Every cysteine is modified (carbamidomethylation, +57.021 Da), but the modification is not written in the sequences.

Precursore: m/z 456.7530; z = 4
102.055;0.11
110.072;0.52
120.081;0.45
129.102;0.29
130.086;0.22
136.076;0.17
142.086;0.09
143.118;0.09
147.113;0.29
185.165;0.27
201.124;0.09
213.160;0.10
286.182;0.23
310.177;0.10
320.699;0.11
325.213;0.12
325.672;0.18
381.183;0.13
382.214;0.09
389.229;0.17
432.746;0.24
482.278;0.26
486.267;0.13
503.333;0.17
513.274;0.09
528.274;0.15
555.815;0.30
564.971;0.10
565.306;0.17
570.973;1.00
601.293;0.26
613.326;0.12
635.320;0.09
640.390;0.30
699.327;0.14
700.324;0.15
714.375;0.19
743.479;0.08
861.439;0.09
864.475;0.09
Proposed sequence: LSRELDFVSHHVRTK (0.99)
Modified residues: none
Mass error: +1.5 ppm
Source protein: Nucleobindin-1 (NUCB1, Q02818)
Residues: 85-99
Protein's organism: Homo sapiens
Stretches of unproven order: R3-E4, V12-T14
Assignments: y1 at 147.113; y4 at 503.333; y5 at 640.390; y5++ at 320.699; y6++ at 389.229; y7 at 864.475; y7++ at 432.746; y8++ at 482.278; y9++ at 555.815; y10++ at 613.326; y14+++ at 570.973; b2 at 201.124; b4 at 486.267; b6 at 714.375; b7 at 861.439; y1-H2O at 129.102; y1-NH3 at 130.086; immonium E at 102.055; immonium H at 110.072; immonium F at 120.081

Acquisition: Organism: Homo sapiens. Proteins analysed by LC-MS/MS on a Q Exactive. Experimental condition: method: Q Exactive, LC-MS/MS. enzyme=trypsin. The fragmentation method was HCD.